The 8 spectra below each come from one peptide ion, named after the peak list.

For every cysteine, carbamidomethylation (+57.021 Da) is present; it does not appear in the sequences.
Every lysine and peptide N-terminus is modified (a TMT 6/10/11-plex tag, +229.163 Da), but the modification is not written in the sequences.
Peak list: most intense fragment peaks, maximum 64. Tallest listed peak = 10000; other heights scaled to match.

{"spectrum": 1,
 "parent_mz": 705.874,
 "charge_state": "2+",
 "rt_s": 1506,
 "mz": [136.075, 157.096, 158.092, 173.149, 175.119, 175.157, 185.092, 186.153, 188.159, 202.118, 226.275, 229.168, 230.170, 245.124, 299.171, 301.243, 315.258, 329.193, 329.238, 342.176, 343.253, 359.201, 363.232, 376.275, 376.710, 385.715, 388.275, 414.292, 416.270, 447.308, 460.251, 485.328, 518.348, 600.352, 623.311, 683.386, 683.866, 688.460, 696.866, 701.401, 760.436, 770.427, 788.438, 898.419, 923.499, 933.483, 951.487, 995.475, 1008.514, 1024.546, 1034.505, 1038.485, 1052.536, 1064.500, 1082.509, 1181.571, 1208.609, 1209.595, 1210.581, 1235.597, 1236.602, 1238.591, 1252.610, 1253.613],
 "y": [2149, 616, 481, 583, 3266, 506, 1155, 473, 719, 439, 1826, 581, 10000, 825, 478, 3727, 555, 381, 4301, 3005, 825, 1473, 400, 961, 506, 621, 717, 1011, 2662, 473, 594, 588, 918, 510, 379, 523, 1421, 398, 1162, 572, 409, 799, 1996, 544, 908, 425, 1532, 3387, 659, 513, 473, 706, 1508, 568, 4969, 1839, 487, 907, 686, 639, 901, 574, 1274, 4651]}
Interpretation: VSPSTSYTPSR
Match probability: 0.99
Peak annotations:
136.075 → Y immonium
157.096 → int(SP-CO)
158.092 → y1-NH3
175.119 → y1
185.092 → int(SP)
230.170 → tag ion
245.124 → y2-NH3
301.243 → a1
329.238 → b1
342.176 → y3-NH3
359.201 → y3
388.275 → a2
416.270 → b2
460.251 → y4
485.328 → a3
600.352 → b4
623.311 → y5
683.386 → b5-H2O
696.866 → precursor-H2O++
701.401 → b5
760.436 → a6
770.427 → b6-H2O
788.438 → b6
898.419 → y8
923.499 → a7
933.483 → b7-H2O
951.487 → b7
995.475 → y9
1024.546 → a8
1052.536 → b8
1064.500 → y10-H2O
1082.509 → y10

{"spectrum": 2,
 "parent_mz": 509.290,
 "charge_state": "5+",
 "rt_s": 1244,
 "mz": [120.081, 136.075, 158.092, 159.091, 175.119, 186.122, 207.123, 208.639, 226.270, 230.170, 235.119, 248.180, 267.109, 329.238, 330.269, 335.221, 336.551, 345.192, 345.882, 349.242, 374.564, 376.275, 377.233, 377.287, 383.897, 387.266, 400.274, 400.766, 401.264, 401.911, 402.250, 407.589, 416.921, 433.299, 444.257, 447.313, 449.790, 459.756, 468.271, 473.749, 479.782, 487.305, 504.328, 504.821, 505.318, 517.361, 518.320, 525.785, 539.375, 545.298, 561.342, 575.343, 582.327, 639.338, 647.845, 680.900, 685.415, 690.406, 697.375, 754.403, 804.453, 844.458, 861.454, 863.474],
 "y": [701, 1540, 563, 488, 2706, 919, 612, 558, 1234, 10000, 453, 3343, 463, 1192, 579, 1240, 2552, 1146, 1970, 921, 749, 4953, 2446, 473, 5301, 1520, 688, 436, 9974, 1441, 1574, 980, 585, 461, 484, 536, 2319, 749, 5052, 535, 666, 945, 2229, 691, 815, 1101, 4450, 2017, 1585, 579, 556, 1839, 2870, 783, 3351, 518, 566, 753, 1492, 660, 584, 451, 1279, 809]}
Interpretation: DVKPHNVMIDHEHRK
Match probability: 0.99
Peak annotations:
207.123 → int(PH-CO)
230.170 → tag ion
235.119 → int(PH)
267.109 → int(HE)
335.221 → y3++
345.192 → b1
345.882 → b5+++
376.275 → y1
383.897 → b6+++
401.264 → b3++
416.921 → b7+++
449.790 → b4++
459.756 → y5-NH3++
468.271 → y5++
518.320 → b5++
525.785 → y6++
575.343 → b6++
582.327 → y7++
639.338 → y8-NH3++
647.845 → y8++
697.375 → y9++
754.403 → y10++
804.453 → b10++

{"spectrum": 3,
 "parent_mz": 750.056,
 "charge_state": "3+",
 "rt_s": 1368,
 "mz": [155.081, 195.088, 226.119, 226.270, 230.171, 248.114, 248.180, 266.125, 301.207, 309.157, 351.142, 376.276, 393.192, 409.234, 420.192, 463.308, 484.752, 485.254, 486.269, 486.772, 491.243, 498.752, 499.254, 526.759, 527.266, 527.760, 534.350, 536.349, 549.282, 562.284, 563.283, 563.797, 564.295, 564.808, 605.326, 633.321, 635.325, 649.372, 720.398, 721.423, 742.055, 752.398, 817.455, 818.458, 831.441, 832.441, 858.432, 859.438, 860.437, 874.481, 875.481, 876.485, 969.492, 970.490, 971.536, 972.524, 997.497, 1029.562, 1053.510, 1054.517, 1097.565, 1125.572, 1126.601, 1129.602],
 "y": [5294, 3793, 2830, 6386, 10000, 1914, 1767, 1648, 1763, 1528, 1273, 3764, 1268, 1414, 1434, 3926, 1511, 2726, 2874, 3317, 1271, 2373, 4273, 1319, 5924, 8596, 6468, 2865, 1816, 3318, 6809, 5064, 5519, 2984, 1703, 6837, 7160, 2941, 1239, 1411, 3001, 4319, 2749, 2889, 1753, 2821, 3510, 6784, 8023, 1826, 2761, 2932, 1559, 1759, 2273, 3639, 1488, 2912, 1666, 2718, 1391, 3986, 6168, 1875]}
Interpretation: ATCAPQHGAPGPGPADASK
Match probability: 0.99
Peak annotations:
226.119 → int(GAP)
230.171 → tag ion
266.125 → int(HGA)
301.207 → b1
309.157 → int(PGPG)
376.276 → y1
409.234 → y6++
463.308 → y2
486.269 → y8++
486.772 → y8++ iso1
526.759 → b8++
534.350 → y3
562.284 → b3
605.326 → a4
633.321 → b4
649.372 → y4
720.398 → y5
817.455 → y6
818.458 → y6 iso1
858.432 → b6
874.481 → y7
971.536 → y8

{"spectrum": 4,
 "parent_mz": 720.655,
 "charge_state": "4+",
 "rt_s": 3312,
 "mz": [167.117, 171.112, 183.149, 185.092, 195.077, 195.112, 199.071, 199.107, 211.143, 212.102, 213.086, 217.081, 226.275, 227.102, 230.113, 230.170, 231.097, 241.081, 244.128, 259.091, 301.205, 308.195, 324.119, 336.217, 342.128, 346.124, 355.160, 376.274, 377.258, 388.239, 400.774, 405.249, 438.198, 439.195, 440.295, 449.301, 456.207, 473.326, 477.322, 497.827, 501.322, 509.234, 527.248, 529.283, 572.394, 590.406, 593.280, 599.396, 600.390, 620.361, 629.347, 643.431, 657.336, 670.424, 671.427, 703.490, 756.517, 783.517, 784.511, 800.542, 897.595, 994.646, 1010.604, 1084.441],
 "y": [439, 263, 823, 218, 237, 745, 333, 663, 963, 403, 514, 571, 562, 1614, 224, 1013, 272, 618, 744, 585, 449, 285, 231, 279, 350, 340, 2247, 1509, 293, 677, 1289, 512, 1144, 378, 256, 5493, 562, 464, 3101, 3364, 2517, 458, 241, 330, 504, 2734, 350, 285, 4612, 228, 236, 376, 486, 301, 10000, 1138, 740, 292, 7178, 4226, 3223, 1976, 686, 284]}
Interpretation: ASLVALPEQTASEEETPPPLLTK
Match probability: 0.99
Peak annotations:
167.117 → int(PP-CO)
171.112 → int(VA)
183.149 → int(LP-CO)
195.112 → int(PP)
199.071 → int(SE-H2O)
199.107 → int(TP)
211.143 → int(LP)
212.102 → int(QT-H2O)
213.086 → int(ET-H2O)
217.081 → int(SE)
227.102 → int(PE)
230.113 → int(QT)
230.170 → tag ion
231.097 → int(ET)
241.081 → int(EE-H2O)
259.091 → int(EE)
301.205 → b1
308.195 → int(PPL)
346.124 → int(SEE)
355.160 → int(PEQ)
376.274 → y1
388.239 → b2
400.774 → y5++
405.249 → int(PPPL)
440.295 → y6-H2O++
449.301 → y6++
456.207 → int(PEQT)
473.326 → a3
477.322 → y2
497.827 → y7++
501.322 → b3
527.248 → int(PEQTA)
572.394 → y3-H2O
590.406 → y3
600.390 → b4
643.431 → a5
671.427 → b5
703.490 → y4
756.517 → a6
783.517 → y5-NH3
784.511 → b6
800.542 → y5
897.595 → y6
994.646 → y7
1010.604 → b8

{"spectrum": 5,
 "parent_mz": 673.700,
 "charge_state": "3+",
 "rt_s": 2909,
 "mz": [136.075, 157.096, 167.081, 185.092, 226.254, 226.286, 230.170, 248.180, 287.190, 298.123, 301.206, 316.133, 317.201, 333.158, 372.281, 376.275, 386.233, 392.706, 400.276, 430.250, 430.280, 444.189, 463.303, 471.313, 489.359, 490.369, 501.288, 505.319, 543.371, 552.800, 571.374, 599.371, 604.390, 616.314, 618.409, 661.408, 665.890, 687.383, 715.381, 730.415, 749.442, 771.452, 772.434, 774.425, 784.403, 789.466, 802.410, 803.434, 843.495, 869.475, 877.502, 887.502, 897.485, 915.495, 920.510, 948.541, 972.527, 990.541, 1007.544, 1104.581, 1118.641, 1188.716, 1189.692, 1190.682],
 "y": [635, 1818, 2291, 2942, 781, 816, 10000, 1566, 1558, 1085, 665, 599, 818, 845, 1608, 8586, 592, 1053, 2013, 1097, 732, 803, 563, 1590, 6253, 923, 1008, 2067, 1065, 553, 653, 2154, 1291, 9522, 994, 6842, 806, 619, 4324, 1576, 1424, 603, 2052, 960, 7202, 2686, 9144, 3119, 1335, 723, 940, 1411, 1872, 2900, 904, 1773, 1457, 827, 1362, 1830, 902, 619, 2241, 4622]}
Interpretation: AEADVSLPSMQGDLK
Match probability: 0.99
Peak annotations:
157.096 → int(PS-CO)
167.081 → int(PS-H2O)
185.092 → int(PS)
230.170 → tag ion
298.123 → int(PSM-H2O)
301.206 → b1
316.133 → int(PSM)
376.275 → y1
386.233 → y5-H2O++
430.250 → b2
444.189 → int(PSMQ)
489.359 → y2
501.288 → b3
552.800 → y8++
604.390 → y3
616.314 → b4
661.408 → y4
687.383 → a5
715.381 → b5
771.452 → y5-H2O
772.434 → y5-NH3
774.425 → a6
784.403 → b6-H2O
789.466 → y5
802.410 → b6
887.502 → a7
897.485 → b7-H2O
915.495 → b7
920.510 → y6
1007.544 → y7
1104.581 → y8

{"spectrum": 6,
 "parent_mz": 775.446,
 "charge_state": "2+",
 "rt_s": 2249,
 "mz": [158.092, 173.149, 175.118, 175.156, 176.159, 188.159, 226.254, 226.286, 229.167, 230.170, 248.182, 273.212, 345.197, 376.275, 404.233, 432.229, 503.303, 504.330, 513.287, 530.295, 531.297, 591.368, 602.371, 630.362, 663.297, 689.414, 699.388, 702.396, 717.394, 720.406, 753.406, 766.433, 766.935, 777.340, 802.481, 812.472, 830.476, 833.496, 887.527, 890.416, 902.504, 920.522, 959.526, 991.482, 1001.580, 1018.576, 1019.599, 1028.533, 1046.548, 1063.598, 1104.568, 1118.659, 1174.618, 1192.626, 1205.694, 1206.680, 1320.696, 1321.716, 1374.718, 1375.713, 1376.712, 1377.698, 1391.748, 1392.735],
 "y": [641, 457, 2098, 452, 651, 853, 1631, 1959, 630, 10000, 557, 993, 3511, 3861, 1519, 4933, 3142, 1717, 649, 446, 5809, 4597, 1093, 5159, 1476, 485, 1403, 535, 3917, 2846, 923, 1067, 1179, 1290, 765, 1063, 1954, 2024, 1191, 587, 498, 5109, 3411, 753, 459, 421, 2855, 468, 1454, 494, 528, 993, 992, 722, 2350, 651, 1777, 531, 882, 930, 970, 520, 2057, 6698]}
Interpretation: DSVVSLESQK
Match probability: 0.99
Peak annotations:
230.170 → tag ion
345.197 → b1
376.275 → y1
404.233 → a2
432.229 → b2
503.303 → a3
504.330 → y2
513.287 → b3-H2O
531.297 → b3
591.368 → y3
602.371 → a4
630.362 → b4
699.388 → b5-H2O
702.396 → y4-H2O
717.394 → b5
720.406 → y4
766.433 → precursor-H2O++
766.935 → precursor-NH3++
802.481 → a6
812.472 → b6-H2O
830.476 → b6
833.496 → y5
902.504 → y6-H2O
920.522 → y6
959.526 → b7
1001.580 → y7-H2O
1019.599 → y7
1028.533 → b8-H2O
1046.548 → b8
1118.659 → y8
1174.618 → b9
1205.694 → y9

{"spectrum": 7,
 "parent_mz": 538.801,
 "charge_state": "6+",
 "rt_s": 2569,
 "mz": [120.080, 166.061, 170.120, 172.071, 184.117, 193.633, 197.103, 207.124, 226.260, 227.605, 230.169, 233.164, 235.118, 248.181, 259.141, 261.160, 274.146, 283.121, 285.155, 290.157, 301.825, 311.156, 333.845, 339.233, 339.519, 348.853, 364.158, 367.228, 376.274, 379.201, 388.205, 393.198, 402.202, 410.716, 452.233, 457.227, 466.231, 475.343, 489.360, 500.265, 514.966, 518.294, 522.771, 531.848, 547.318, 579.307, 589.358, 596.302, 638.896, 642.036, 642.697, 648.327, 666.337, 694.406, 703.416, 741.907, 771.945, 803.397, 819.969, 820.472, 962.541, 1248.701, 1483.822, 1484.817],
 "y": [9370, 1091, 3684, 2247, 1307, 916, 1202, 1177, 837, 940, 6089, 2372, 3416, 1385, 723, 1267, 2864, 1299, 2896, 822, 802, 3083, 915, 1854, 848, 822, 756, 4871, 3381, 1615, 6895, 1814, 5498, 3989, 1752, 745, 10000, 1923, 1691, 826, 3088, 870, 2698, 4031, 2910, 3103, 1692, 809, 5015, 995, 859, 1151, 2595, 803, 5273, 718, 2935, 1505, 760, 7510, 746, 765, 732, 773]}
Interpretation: HPDSHQLFIGNLPHEVDKSELK
Match probability: 0.99
Peak annotations:
120.080 → F immonium
172.071 → int(GN)
184.117 → b1++
207.124 → int(PH-CO)
230.169 → tag ion
233.164 → int(LF-CO)
235.118 → int(PH)
261.160 → int(LF)
285.155 → int(IGN)
290.157 → b3++
311.156 → b6+++
339.233 → a1
348.853 → b7+++
364.158 → int(PHE)
367.228 → b1
376.274 → y1
393.198 → b5-H2O++
402.202 → b5++
457.227 → b6-H2O++
466.231 → b6++
489.360 → y2
514.966 → y9+++
522.771 → b7++
531.848 → y5++
547.318 → y10+++
579.307 → b3
589.358 → y6++
596.302 → b8++
638.896 → y7++
642.036 → y13+++
648.327 → b4-H2O
666.337 → b4
694.406 → y8-H2O++
703.416 → y8++
771.945 → y9++
803.397 → b5
820.472 → y10++
962.541 → y13++

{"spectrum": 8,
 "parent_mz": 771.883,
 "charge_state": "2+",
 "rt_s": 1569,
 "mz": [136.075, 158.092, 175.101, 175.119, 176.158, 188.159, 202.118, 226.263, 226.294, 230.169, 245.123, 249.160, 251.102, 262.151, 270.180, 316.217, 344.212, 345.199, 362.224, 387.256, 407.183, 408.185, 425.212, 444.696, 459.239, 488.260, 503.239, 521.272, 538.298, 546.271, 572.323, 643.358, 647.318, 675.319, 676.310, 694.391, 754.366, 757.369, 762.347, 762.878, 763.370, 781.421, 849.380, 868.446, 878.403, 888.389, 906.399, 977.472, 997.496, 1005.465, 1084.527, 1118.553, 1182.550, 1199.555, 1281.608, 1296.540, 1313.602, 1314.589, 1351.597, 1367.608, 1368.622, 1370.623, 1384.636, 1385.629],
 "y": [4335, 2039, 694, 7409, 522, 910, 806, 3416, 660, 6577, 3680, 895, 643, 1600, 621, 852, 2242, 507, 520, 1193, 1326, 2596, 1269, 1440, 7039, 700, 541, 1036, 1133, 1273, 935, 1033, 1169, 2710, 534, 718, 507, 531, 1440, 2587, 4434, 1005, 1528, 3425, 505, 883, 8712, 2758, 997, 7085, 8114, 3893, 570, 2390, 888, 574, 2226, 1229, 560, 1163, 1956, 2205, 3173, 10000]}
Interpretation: NDSESSGVLYSR
Match probability: 0.99
Peak annotations:
136.075 → Y immonium
158.092 → y1-NH3
175.119 → y1
230.169 → tag ion
245.123 → y2-NH3
251.102 → int(YS)
262.151 → y2
270.180 → int(GVL)
316.217 → a1
344.212 → b1
408.185 → y3-NH3
425.212 → y3
459.239 → b2
521.272 → y4-NH3
538.298 → y4
546.271 → b3
647.318 → a4
675.319 → b4
694.391 → y6
762.347 → b5
762.878 → precursor-H2O++
763.370 → precursor-NH3++
781.421 → y7
849.380 → b6
868.446 → y8
878.403 → a7
888.389 → b7-H2O
906.399 → b7
977.472 → a8
997.496 → y9
1005.465 → b8
1084.527 → y10
1118.553 → b9
1199.555 → y11
1281.608 → b10

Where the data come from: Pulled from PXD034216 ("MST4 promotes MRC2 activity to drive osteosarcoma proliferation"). The biological source of the sample is Homo sapiens. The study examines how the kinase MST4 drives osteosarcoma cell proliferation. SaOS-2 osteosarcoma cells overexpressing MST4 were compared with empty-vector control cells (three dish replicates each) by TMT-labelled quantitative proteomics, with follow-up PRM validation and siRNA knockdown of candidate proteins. Recorded for this sample: strain: SaOS-2; material: osteosarcoma cells; tmt mix: MST4 overexpression and empty vector control, three replicates each. The protease here was trypsin. The fragmentation method was HCD, and the measurements were made on Orbitrap Fusion.